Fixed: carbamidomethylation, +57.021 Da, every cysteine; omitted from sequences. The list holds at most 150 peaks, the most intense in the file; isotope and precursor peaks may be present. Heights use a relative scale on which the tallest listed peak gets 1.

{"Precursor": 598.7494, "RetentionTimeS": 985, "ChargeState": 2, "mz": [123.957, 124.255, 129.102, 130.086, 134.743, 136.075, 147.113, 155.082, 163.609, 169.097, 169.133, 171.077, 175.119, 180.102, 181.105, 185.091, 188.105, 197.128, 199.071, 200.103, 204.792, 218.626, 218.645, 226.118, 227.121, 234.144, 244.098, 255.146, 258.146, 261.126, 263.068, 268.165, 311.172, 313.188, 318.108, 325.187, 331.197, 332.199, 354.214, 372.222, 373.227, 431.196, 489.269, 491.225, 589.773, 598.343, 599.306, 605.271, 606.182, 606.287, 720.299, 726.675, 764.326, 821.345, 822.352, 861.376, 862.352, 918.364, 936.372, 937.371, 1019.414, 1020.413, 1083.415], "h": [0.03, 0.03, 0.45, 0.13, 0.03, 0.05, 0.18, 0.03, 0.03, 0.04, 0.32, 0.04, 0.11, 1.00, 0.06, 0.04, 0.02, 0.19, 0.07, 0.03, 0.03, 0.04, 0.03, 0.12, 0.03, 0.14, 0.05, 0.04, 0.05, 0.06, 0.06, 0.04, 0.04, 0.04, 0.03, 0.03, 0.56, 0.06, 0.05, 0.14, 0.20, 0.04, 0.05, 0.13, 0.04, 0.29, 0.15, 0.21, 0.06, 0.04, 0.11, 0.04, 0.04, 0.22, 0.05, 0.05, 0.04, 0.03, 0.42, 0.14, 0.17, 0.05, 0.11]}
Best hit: IM[Oxidation]DTDNCPSK
Assignment confidence: 99%
Formula: C46H77N13O20S2 | Calculated mass: 1195.4849 Da | Cleavages seen: 9 of 9 | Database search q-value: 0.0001 | Protein match: Probasin (Pbsn, O08976) | Observed mass: 1195.484 Da
Matched peaks: 129.10 y1-H2O, 130.09 y1-NH3, 147.11 y1, 197.13 b2-CH4SO, 234.14 y2, 261.13 b2, 313.19 y3-H2O, 331.20 y3, 332.20 y3 M+1, 491.23 y4, 605.27 y5, 720.30 y6, 821.35 y7, 822.35 y7 M+1, 918.36 y8-H2O, 936.37 y8, 937.37 y8 M+1, 1019.41 y9-CH4SO, 1020.41 y9-CH4SO M+1, 1083.42 y9

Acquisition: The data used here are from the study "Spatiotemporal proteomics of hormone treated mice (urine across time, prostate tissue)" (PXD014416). Taxonomy: Mus musculus. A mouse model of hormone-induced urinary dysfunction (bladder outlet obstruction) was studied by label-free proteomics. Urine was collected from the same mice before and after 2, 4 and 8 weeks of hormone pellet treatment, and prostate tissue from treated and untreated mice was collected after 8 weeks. Sample details: material: prostate; treatment: untreated; time: 8 weeks. Digested with trypsin. Note that the data were acquired on Q Exactive with HCD fragmentation.